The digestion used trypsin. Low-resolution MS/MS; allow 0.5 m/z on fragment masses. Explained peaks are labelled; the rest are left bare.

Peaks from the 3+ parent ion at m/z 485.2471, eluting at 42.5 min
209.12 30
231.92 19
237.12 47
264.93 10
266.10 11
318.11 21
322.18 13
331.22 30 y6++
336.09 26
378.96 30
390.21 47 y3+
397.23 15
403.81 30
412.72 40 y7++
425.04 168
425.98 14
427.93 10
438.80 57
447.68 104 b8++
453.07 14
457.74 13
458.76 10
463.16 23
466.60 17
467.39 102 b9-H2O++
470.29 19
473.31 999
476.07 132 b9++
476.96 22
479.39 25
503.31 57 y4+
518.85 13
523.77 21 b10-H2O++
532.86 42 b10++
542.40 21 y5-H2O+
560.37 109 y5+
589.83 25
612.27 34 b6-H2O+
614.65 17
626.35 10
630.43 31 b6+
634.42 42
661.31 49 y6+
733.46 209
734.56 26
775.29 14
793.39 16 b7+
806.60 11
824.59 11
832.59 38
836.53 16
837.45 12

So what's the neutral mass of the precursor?
By the relation M = (m/z − 1.00728) × 3, M is 1452.719 Da.

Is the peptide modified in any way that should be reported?
No, there is none to report.

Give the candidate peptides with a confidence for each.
{"EKSDAVYTGLNTR": "secure, 99%"}

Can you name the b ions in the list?
b6, b7, b8, b9 and b10.